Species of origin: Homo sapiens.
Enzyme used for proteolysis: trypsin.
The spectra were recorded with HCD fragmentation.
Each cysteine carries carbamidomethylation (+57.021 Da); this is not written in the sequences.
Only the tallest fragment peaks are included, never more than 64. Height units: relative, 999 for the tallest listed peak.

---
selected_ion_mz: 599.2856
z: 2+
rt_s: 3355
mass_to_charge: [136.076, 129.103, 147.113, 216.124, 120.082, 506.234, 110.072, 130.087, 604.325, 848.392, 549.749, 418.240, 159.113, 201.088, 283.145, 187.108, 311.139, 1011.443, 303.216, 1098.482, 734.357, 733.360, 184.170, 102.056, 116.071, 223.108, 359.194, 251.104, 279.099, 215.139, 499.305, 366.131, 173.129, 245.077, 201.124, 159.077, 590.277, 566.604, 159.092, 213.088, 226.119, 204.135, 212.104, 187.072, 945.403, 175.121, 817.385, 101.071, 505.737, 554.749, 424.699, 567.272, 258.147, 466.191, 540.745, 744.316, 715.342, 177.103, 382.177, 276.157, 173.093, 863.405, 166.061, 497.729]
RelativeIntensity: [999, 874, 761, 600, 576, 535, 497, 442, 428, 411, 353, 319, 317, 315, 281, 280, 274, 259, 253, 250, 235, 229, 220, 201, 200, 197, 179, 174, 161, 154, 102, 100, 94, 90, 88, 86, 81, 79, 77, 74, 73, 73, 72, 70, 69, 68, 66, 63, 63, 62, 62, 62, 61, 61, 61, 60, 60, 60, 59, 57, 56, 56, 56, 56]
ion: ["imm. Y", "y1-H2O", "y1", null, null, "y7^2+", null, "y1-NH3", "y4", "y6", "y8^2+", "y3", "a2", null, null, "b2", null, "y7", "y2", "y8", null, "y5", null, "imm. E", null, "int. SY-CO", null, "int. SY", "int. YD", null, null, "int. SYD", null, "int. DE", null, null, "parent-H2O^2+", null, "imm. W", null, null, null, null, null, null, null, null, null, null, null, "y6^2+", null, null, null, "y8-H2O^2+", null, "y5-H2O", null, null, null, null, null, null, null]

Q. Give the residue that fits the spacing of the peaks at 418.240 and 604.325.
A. The peaks are 186.085 apart, matching tryptophan (W) with residue mass 186.079.

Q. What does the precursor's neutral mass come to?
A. In daltons, 1196.557, from (m/z − 1.00728) × 2.

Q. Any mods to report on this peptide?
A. Yes; deamidation on N7.

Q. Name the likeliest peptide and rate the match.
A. VSYDEWN(deam)RK
How sure: near certain, 99%

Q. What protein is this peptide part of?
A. Glycogen debranching enzyme (AGL, P35573), residues 1322 to 1330.

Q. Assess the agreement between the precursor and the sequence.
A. A theoretical m/z of 599.2804 puts the error at +8.7 ppm.

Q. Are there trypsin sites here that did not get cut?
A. The enzyme failed to cut after R8, giving a count of 1.